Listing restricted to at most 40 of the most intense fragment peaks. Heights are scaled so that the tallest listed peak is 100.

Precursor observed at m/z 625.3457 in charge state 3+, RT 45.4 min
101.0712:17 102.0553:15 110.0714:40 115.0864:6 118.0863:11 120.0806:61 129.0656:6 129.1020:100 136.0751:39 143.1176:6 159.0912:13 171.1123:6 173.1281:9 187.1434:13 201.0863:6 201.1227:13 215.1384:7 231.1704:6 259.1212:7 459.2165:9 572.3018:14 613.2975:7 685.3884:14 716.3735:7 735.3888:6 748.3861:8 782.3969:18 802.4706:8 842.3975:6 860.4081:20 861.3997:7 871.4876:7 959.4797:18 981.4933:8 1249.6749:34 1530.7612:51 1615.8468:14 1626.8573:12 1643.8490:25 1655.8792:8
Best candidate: ATKADGSTQVIDTKNILV, high
Chemical formula: C80H140N22O29
Share of listed intensity explained: 30%
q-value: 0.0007
Neutral mass: 1873.015 Da
Peak annotations: 118.09: y1, 231.17: y2, 802.47: y7, 860.41: b9, 959.48: b10, 1530.76: b15, 1643.85: b16, 685.39: y13-H2O++, 613.30: b7-H2O, 842.40: b9-H2O, 1626.86: b16-NH3, 459.22: internal DTKN, 101.07: imm. Q

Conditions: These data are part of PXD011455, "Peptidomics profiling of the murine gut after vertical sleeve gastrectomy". Sample from Mus musculus. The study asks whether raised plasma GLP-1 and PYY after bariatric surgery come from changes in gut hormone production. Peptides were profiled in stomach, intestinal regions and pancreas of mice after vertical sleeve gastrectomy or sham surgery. Conditions of this sample: extract: 80% acetonitrile supernatant, HLB solid phase extraction, reduced and alkylated peptides. The analysis was done without digesting the sample with a protease. The mass spectrometer was Q Exactive.